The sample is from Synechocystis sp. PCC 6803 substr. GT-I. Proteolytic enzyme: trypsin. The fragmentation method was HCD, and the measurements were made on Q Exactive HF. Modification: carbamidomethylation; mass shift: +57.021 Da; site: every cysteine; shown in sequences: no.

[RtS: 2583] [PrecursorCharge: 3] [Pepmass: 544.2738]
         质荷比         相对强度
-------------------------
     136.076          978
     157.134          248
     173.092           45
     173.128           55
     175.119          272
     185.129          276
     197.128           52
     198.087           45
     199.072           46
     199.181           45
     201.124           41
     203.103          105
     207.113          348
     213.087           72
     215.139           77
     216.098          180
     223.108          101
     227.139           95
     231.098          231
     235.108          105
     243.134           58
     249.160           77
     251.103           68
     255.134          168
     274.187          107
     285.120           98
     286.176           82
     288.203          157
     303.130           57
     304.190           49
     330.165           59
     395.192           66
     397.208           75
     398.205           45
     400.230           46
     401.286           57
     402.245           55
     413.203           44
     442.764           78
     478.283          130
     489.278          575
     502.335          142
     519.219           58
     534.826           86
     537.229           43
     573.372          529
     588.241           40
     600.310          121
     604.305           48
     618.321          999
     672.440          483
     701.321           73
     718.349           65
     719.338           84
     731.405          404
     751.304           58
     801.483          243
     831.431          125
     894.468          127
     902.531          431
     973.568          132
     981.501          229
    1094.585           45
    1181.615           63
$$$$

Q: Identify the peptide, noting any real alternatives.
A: AYSQSISYLESQVR - confident, 99%

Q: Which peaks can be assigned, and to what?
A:
136.076: Y immonium
173.128: internal SI-CO
175.119: y(1)
198.087: internal SQ-H2O
201.124: internal SI
207.113: a(2)
215.139: internal LE-CO
216.098: internal SQ
223.108: internal YS-CO
235.108: b(2)
243.134: internal LE
251.103: internal YS
274.187: y(2)
285.120: internal SQS-H2O
303.130: internal SQS
330.165: internal LES
402.245: y(3)
489.278: y(4)
519.219: b(5)-H2O
537.229: b(5)
600.310: y(5)-H2O
618.321: y(5)
719.338: b(7)-H2O
731.405: y(6)
894.468: y(7)
981.501: y(8)
1094.585: y(9)
1181.615: y(10)
Probable second peptide in the scan: LATEVATILR (2+, m/z 543.83): b(2) 185.129, b(3) 286.176, y(2) 288.203, y(3) 401.286, y(4) 502.335, y(5) 573.372, y(6) 672.440, y(7) 801.483, y(8) 902.531, y(9) 973.568